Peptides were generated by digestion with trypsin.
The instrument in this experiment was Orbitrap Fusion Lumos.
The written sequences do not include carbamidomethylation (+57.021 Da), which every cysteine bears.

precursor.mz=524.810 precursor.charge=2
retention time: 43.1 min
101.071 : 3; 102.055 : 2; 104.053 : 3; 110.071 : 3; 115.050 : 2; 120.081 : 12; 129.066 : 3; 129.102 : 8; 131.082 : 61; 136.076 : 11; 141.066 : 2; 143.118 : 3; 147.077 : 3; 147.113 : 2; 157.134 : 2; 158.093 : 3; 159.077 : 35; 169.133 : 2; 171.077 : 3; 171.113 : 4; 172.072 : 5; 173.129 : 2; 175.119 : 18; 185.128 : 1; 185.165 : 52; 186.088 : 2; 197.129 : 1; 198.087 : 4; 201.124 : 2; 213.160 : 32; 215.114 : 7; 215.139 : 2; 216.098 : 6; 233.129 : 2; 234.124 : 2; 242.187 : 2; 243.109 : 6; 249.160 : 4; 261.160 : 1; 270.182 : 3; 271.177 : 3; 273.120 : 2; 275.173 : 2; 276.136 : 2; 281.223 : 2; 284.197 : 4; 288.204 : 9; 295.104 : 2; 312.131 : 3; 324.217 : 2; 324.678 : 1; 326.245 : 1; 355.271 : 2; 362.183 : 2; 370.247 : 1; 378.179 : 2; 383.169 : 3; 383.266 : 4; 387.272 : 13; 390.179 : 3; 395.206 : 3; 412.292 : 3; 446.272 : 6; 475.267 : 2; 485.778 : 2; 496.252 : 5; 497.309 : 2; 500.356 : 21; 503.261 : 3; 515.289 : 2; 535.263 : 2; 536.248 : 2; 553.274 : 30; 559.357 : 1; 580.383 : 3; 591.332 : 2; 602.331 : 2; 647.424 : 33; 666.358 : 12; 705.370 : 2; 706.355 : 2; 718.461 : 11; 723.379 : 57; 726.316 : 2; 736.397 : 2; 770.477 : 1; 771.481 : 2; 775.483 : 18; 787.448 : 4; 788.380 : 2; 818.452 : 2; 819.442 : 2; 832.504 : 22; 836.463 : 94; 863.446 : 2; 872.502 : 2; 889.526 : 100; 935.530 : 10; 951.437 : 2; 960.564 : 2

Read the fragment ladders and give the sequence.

Charge 2+ and m/z 524.810 put the neutral mass of the precursor at 1047.605 Da.

With water plus a proton (19.018) as the starting point, the y ladder from the C-terminus reads:
y1 175.119: +156.101 = R
y3 395.206: +220.087 = a gap that could be G + Y
y4 496.252: +101.046 = T
y5 553.274: +57.022 = G
y6 666.358: +113.084 = L/I
y7 723.379: +57.021 = G
y8 836.463: +113.084 = L/I
y9 935.530: +99.067 = V
The gap from the last y ion to the whole peptide (MH+) is 113.08, which corresponds to L/I

With a proton (1.007) as the starting point, the b ladder from the N-terminus reads:
b2 213.160: +212.153 = a gap that could be L/I + V
b3 326.245: +113.085 = L/I
b4 383.266: +57.021 = G

That gives LVLGLGT[220.087]R; these steps do not settle the rest. Each L may be isoleucine.

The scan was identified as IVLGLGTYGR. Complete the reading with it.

220.087 = YG (calculated 220.085)
Its calculated mass is 1047.608 Da, and the precursor gives 1047.605.

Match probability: 99%
Annotation: {"136.076": "immonium Y", "143.118": "int(LG-CO)", "158.093": "y1-NH3", "171.113": "int(LG)", "175.119": "y1", "185.165": "a2", "213.160": "b2", "215.114": "y2-NH3", "270.182": "int(VLG)", "284.197": "int(LGL)", "324.678": "y6-H2O++", "326.245": "b3", "355.271": "a4", "378.179": "y3-NH3", "383.266": "b4", "395.206": "y3", "496.252": "y4", "535.263": "y5-H2O", "536.248": "y5-NH3", "553.274": "y5", "666.358": "y6", "705.370": "y7-H2O", "706.355": "y7-NH3", "723.379": "y7", "818.452": "y8-H2O", "819.442": "y8-NH3", "836.463": "y8", "935.530": "y9"}
Apparently also in the isolation window: SAGGGAFLVLR (2+), giving b2 159.077, b3 216.098, b4 273.120, y2 288.204, y3 387.272, y4 500.356, y5 647.424, y6 718.461, y7 775.483, y8 832.504, y9 889.526, y10 960.564